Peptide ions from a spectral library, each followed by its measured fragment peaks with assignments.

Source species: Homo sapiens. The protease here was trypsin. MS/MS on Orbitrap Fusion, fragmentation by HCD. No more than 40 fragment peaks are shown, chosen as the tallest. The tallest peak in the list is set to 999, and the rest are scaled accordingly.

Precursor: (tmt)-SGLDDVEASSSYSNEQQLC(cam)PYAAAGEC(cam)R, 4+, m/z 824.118
BEGIN PEAKS
133.043 : 145 (immonium C(cam))
136.075 : 275 (immonium Y)
175.118 : 94 (y1)
226.270 : 94
230.170 : 111 (intact tag)
233.128 : 166 (int PY-CO)
240.097 : 96
244.092 : 55 (int NE)
257.124 : 49 (int QQ)
261.122 : 85 (int PY)
318.121 : 63 (y2-NH3)
331.124 : 52 (int SNE)
332.161 : 79 (int PYA)
335.148 : 149 (y2)
359.180 : 49
408.717 : 138
473.239 : 127
487.306 : 91 (b3)
508.754 : 68
521.212 : 138 (y4)
592.250 : 149 (y5)
602.334 : 148 (b4)
603.346 : 44
663.286 : 249 (y6)
717.360 : 999 (b5)
734.322 : 243 (y7)
788.435 : 44 (a6)
789.071 : 46
816.429 : 479 (b6)
897.388 : 121 (y8)
917.479 : 45 (a7)
945.470 : 375 (b7)
994.439 : 816 (y9)
1016.510 : 167 (b8)
1103.537 : 85 (b9)
1154.469 : 265 (y10)
1259.594 : 61 (b11-H2O)
1267.553 : 135 (y11)
1277.606 : 45 (b11)
1395.617 : 51 (y12)
END PEAKS
Probability correct: 0.99

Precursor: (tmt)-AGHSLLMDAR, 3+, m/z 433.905
BEGIN PEAKS
158.092 : 127 (y1-NH3)
173.128 : 130
175.118 : 494 (y1)
226.279 : 97
229.129 : 95 (y2-NH3)
230.170 : 192 (intact tag)
234.149 : 794
246.155 : 999 (y2)
248.147 : 594 (b3²⁺)
268.661 : 80
273.212 : 40 (a1)
277.665 : 214
280.220 : 37
282.657 : 377 (b4-H2O²⁺)
291.663 : 359 (b4²⁺)
301.207 : 80 (b1)
325.202 : 272
330.233 : 47 (a2)
334.206 : 64
339.199 : 91 (b5-H2O²⁺)
344.154 : 53 (y3-NH3)
348.206 : 46 (b5²⁺)
358.228 : 490 (b2)
360.156 : 51 (int LMD)
361.184 : 90 (y3)
377.237 : 45
397.269 : 111
467.290 : 122 (a3)
492.221 : 162 (y4)
495.288 : 143 (b3)
554.321 : 43 (a4)
564.309 : 68 (b4-H2O)
577.352 : 45
582.316 : 140 (b4)
605.305 : 248 (y5)
692.375 : 87
708.380 : 109
709.381 : 158
718.385 : 87 (y6)
805.419 : 51 (y7)
END PEAKS
Probability correct: 0.99

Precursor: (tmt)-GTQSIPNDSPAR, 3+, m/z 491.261
BEGIN PEAKS
153.065 : 57
158.092 : 76 (y1-NH3)
167.081 : 57
175.118 : 306 (y1)
212.103 : 100 (int PN)
226.275 : 96
230.170 : 335 (intact tag)
231.097 : 225
248.180 : 67
293.163 : 131
326.182 : 203 (y3-NH3)
343.207 : 152 (y3)
347.210 : 124
376.275 : 170
378.686 : 107 (y7²⁺)
388.238 : 291 (b2)
389.220 : 161
405.265 : 145
413.215 : 68 (y4-NH3)
414.161 : 65 (int PNDS)
430.237 : 538 (y4)
458.787 : 73
488.307 : 128 (a3)
516.296 : 599 (b3)
521.305 : 63
534.346 : 105
543.325 : 170
545.263 : 158 (y5)
575.334 : 359 (a4)
585.317 : 514 (b4-H2O)
602.340 : 67
603.329 : 999 (b4)
614.371 : 182
642.284 : 91 (y6-NH3)
658.365 : 57
659.307 : 367 (y6)
688.418 : 140 (a5)
716.409 : 84 (b5)
739.335 : 95 (y7-NH3)
756.362 : 880 (y7)
END PEAKS
Probability correct: 0.99

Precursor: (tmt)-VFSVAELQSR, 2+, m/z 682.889
BEGIN PEAKS
120.080 : 101 (immonium F)
158.092 : 135 (y1-NH3)
175.118 : 283 (y1)
175.156 : 58
188.159 : 84
201.086 : 77 (int AE)
226.270 : 240
230.169 : 999 (intact tag)
242.150 : 80 (int LQ)
245.125 : 81 (y2-NH3)
248.180 : 98
262.150 : 60 (y2)
301.243 : 379 (a1)
329.237 : 365 (b1)
356.153 : 60
376.274 : 80
390.209 : 62 (y3)
476.304 : 127 (b2)
486.263 : 98 (y4-NH3)
503.292 : 288 (y4)
563.336 : 253 (b3)
662.410 : 245 (b4)
673.882 : 79 (precursor-H2O²⁺)
703.373 : 111 (y6)
733.444 : 289 (b5)
802.438 : 65 (y7)
834.492 : 60 (a6)
862.484 : 517 (b6)
889.468 : 188 (y8)
975.570 : 120 (b7)
1036.536 : 463 (y9)
1135.612 : 151
1136.594 : 65
1189.622 : 63
1191.635 : 61
1192.640 : 81
1206.648 : 318
1207.647 : 360
1209.657 : 425
1210.651 : 456
END PEAKS
Probability correct: 0.99

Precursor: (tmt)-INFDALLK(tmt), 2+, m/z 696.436
BEGIN PEAKS
120.080 : 200 (immonium F)
136.075 : 163
169.133 : 77
176.160 : 57
188.159 : 56
197.129 : 59
226.280 : 213
227.102 : 76
230.169 : 999 (intact tag)
248.180 : 59
315.259 : 177 (a1)
343.254 : 156 (b1)
346.699 : 80
376.274 : 406 (y1)
433.295 : 70
457.296 : 130 (b2)
489.359 : 149 (y2)
563.301 : 82
576.357 : 145
602.447 : 58 (y3)
604.371 : 61 (b3)
612.431 : 53
613.425 : 63
637.385 : 85
657.418 : 58
673.481 : 217 (y4)
719.389 : 304 (b4)
749.381 : 91
750.390 : 96
776.490 : 55
788.500 : 60 (y5)
790.422 : 181 (b5)
875.516 : 63 (a6)
903.515 : 195 (b6)
905.545 : 55
1016.601 : 76 (b7)
1049.620 : 138 (y7)
1233.739 : 96
1234.741 : 236
1236.724 : 137
END PEAKS
Probability correct: 0.99

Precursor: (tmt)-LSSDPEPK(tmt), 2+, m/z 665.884
BEGIN PEAKS
173.150 : 31
175.155 : 35
188.159 : 43
226.255 : 81
226.287 : 71
227.103 : 40 (int PE)
230.141 : 36
230.170 : 743 (intact tag)
315.210 : 26
315.258 : 154 (a1)
316.202 : 63
317.201 : 27
318.211 : 32
319.209 : 44
343.253 : 232 (b1)
376.274 : 102 (y1)
402.290 : 37 (a2)
430.288 : 115 (b2)
472.324 : 44
473.327 : 999 (y2)
517.317 : 81 (b3)
560.359 : 80
584.360 : 44 (y3-H2O)
602.367 : 67 (y3)
614.336 : 39 (b4-H2O)
631.334 : 38
632.344 : 882 (b4)
663.398 : 34
698.422 : 30
699.423 : 695 (y4)
701.442 : 27
830.440 : 87 (a6)
858.442 : 186 (b6)
901.484 : 33 (y6)
973.528 : 27
988.521 : 56 (y7)
1101.595 : 40
1172.633 : 48
1173.623 : 162
1176.651 : 78
END PEAKS
Probability correct: 0.99